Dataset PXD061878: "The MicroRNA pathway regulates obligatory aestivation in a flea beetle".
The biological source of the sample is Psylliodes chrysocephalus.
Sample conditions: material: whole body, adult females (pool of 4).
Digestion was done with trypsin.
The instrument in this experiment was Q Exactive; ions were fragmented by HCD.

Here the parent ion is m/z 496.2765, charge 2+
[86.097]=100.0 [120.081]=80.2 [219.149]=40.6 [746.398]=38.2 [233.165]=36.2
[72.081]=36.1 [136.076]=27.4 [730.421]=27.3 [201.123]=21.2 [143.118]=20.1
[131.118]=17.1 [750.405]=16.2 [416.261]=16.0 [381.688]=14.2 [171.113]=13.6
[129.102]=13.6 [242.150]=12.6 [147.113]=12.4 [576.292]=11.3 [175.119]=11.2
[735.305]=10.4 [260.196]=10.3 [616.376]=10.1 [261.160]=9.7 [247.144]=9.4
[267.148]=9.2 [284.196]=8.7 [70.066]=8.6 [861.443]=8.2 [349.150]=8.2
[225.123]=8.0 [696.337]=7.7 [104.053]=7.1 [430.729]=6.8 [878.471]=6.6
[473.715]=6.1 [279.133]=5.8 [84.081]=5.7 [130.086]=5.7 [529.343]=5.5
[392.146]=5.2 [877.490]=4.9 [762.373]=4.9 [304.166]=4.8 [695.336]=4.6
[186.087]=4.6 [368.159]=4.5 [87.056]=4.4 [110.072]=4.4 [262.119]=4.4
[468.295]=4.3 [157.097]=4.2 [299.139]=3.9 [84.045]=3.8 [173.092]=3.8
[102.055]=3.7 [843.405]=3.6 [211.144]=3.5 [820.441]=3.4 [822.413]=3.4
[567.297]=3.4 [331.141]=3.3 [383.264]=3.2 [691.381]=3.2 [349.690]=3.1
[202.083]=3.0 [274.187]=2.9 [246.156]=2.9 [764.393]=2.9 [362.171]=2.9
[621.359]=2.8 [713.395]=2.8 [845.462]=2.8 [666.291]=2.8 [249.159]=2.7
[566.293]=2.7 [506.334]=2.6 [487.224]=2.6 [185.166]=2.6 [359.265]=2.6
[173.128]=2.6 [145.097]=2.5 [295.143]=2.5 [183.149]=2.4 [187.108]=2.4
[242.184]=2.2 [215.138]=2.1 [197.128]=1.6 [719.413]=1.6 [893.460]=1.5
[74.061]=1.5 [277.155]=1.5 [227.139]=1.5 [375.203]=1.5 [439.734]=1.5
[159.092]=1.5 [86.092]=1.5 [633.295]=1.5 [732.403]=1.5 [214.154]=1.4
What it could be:
* LQEDFVLK: 99%
Chemical formula: C46H74N10O14
Mass error: -0.2 ppm
Cleavages seen: 7 of 7
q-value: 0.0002
Observed mass: 990.538 Da
Stretches of unproven order: none
Identified fragments: 72.081 -> imm(V); 84.045 -> imm(E-H2O); 84.081 -> imm(K-NH3); 86.097 -> imm(L/I); 102.055 -> imm(E); 120.081 -> imm(F); 129.102 -> y1-H2O; 130.086 -> y1-NH3; 147.113 -> y1; 214.154 -> a2; 225.123 -> b2-NH3; 242.150 -> b2; 260.196 -> y2; 359.265 -> y3; 362.171 -> int(DFV); 392.146 -> int(EDF); 430.729 -> y7-H2O 2+; 439.734 -> y7 2+; 506.334 -> y4; 621.359 -> y5; 633.295 -> b5; 750.405 -> y6; 861.443 -> y7-NH3; 878.471 -> y7
Looks chimeric with: LFNSLAVAR/2 at m/z 495.79, with 175.119 -> y1; 246.156 -> y2; 261.160 -> b2; 375.203 -> b3; 416.261 -> y4; 529.343 -> y5; 616.376 -> y6; 730.421 -> y7; 877.490 -> y8